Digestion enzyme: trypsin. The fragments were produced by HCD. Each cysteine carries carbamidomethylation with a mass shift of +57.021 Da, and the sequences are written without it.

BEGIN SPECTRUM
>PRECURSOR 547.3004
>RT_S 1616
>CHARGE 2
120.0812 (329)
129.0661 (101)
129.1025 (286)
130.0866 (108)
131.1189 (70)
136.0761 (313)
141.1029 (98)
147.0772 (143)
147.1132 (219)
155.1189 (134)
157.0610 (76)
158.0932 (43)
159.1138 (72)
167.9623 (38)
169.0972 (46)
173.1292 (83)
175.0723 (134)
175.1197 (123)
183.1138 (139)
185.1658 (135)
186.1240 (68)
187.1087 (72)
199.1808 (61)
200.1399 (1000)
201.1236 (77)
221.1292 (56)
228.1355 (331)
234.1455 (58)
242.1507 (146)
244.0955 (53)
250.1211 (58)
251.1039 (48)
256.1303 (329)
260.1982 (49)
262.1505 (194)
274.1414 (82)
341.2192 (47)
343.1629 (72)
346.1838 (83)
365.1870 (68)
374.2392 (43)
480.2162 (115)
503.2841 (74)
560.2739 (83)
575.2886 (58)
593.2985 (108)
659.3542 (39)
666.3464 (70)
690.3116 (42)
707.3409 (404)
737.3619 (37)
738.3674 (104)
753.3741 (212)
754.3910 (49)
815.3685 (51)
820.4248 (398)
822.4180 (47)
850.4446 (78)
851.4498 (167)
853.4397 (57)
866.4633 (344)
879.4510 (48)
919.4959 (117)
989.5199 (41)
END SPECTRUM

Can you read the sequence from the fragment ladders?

The neutral mass is 1092.586 Da for the 2+ precursor at m/z 547.3004.

Start at 19.018 (water plus a proton) and follow the y series from the C-terminus:
y1 147.1132: +128.0954 = K
y2 260.1982: +113.0850 = L/I
y3 374.2392: +114.0410 = N
y4 503.2841: +129.0449 = E
y5 666.3464: +163.0623 = Y
y6 753.3741: +87.0277 = S
y7 866.4633: +113.0892 = L/I
From: last y ion; to: whole peptide (MH+); difference: 227.13 = perhaps A + R, or L/I + N, or Q + V (order unknown)

b series (read from the N-terminus; start 1.007, a proton):
b2 228.1355: +227.1282 = perhaps A + R, or L/I + N, or Q + V (order unknown)
b3 341.2192: +113.0837 = L/I

These singly charged ions give only part of the sequence: <gap 227.1282>LSYENLK. Any L could be I.

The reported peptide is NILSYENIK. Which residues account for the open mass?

227.1282: NI, 227.127 by calculation
Whole peptide: calculated 1092.582 Da, measured 1092.586.

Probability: 99%
Identified fragments:
129.10  y(1)-H2O
130.09  y(1)-NH3
136.08  imm(Y)
147.11  y(1)
200.14  a(2)
228.14  b(2)
260.20  y(2)
341.22  b(3)
374.24  y(3)
503.28  y(4)
666.35  y(5)
753.37  y(6)
866.46  y(7)
Looks chimeric with: SSVINLDMSK, charge 2, m/z 547.28; its peaks: b(2) 175.07, y(2) 234.15, b(3) 274.14, y(3) 365.19, y(4) 480.22, y(5) 593.30, y(6) 707.34, y(7) 820.42, y(8) 919.50